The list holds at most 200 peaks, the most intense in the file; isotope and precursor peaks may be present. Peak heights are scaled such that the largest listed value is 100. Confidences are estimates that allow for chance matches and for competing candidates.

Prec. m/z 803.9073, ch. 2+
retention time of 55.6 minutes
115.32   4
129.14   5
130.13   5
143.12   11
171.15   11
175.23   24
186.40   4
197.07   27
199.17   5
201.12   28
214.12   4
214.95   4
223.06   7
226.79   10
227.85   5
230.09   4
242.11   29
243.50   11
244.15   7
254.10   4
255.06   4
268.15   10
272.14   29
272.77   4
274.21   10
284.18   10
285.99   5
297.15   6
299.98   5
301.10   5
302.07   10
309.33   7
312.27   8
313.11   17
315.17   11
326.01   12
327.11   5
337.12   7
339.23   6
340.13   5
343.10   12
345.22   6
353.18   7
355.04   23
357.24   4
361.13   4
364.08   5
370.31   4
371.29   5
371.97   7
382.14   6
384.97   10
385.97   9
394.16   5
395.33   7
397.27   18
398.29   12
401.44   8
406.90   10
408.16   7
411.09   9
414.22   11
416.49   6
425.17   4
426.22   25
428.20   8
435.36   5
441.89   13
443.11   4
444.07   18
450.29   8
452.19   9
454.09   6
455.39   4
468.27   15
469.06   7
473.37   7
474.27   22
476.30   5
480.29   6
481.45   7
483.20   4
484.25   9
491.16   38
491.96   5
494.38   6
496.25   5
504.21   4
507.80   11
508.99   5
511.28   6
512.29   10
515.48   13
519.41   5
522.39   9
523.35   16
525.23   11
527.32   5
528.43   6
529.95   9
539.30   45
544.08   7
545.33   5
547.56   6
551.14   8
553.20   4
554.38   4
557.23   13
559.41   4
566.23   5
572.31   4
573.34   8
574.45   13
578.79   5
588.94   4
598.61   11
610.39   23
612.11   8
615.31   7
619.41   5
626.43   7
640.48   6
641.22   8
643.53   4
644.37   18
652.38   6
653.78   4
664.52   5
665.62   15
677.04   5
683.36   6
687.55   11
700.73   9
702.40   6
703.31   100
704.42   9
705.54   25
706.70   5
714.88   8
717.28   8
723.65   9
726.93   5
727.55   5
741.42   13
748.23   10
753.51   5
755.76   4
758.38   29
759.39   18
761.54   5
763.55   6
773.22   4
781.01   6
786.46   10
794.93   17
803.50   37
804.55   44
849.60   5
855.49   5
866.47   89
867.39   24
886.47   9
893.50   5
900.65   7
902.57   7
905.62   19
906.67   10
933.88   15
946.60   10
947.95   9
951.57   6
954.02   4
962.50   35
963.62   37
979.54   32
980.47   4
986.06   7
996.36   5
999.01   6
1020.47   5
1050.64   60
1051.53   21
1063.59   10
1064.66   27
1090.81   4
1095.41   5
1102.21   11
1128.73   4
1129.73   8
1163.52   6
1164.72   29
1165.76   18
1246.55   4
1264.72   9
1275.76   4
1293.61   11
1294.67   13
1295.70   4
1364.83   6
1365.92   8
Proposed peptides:
1. AEAATLALYPDGSATR	99%
Modifications: none
Calculated monoisotopic mass: 1605.7999 Da
Precursor error: +0.1 ppm
Backbone bonds with an ion: 9 of 15
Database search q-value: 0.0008
Taxon: Methylorubrum extorquens
Measured neutral mass: 1605.800 Da
Peak annotations: 175.23 y1, 201.12 b2, 244.15 a3, 254.10 b3-H2O, 272.14 b3, 315.17 a4, 343.10 b4, 426.22 b5-H2O, 474.27 y5-NH3, 491.16 y5, 539.30 b6-H2O, 557.23 b6, 610.39 b7-H2O, 703.31 y7, 704.42 y7 iso1, 741.42 b8, 794.93 precursor-H2O²⁺, 866.47 y8, 867.39 y8 iso1, 886.47 b9-H2O, 962.50 y9-NH3, 979.54 y9, 980.47 y9 iso1, 1050.64 y10, 1051.53 y10 iso1, 1264.72 y12

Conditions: The sample was taken from Methylorubrum extorquens PA1. Sample details: strain: PA1; material: bacterial cells. Digestion: trypsin. Instrument: Orbitrap Fusion, HCD. Expect fragment mass errors of up to 0.5 m/z.